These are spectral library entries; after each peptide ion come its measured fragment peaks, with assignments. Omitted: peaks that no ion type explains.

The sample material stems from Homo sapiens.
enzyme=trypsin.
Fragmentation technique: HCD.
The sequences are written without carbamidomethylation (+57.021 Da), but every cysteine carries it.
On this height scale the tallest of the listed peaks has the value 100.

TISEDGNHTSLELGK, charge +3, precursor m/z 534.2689
110.0720,"1" Imm-H
129.1028,"6" y1-18
130.0868,"3" y1-17
147.1134,"5" y1
171.0772,"1" int(TS-18)
186.1245,"4" y2-18
187.1448,"100" a2
189.0877,"5" int(TS)
204.1351,"16" y2
215.1399,"13" b2
217.0827,"5" int(SE)
302.1721,"1" b3
317.2194,"13" y3
332.1103,"2" int(SED)
428.2511,"1" y4-18
433.7431,"2" y8-18^2
442.7468,"3" y8^2
446.2622,"4" y4
519.7693,"3" y10-17^2
528.2800,"6" y10^2
559.3466,"2" y5
576.7884,"1" y11-18^2
577.2816,"3" y11-17^2
585.7937,"7" y11^2
586.2908,"9" y11^2 M+1
641.8057,"3" y12-17^2
646.3810,"6" y6
650.3161,"2" y12^2
684.8256,"7" y13-18^2
685.3204,"14" y13-17^2
693.8309,"44" y13^2
747.4271,"10" y7
750.3699,"1" y14^2
750.8691,"2" y14^2 M+1
854.3687,"1" b8
884.4855,"5" y8
1153.5481,"1" y11-17
1170.5771,"2" y11
1171.5720,"3" y11 M+1
Match probability: 99%

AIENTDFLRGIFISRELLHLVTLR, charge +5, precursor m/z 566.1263
110.0715,"36" Imm-H
120.0809,"5" Imm-F
157.1334,"100" a2
175.1189,"9" y1
185.1284,"25" b2
369.7345,"13" y6^2
389.2501,"23" y3
488.3188,"54" y4
532.9927,"3" y13^3
601.4059,"40" y5
641.7266,"4" y16^3
668.9053,"5" y11^2
679.4205,"6" y17^3
725.4486,"7" y12^2
728.4426,"18" y18^3
738.4635,"5" y6
766.7863,"19" y19^3
798.9821,"14" y13^2
800.4708,"33" y20^3
838.4815,"16" y21^3
881.4955,"3" y22^3
884.0375,"5" y15^2
Match probability: 99%

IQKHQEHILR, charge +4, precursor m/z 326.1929
110.0720,"64" Imm-H
112.0872,"3" Imm-R-17
158.0932,"5" y1-17
175.1196,"47" y1
201.1481,"7" y3^2
223.1559,"3" int(HI-28)
225.1242,"3" b2-17
251.1510,"3" int(HI)
266.1244,"13" int(HQ)
269.6773,"26" y4^2
271.1776,"8" y2-17
288.2038,"100" y2
311.5074,"34" y7^3
321.9316,"7" precursor-17^4
354.2057,"9" y8^3
377.1571,"6" int(HQE-18)
389.2238,"24" y6-18^2
389.7180,"41" y6-17^2
395.1686,"3" int(HQE)
396.8924,"6" y9^3
398.2292,"6" y6^2
401.2883,"90" y3
442.2298,"7" b7-18^2
451.2360,"7" b7^2
458.2480,"3" y7-17^2
466.7578,"92" y7^2
530.8047,"6" y8^2
532.2306,"5" int(HQEH)
538.3483,"43" y4
667.3904,"25" y5
795.4487,"30" y6
Match probability: 99%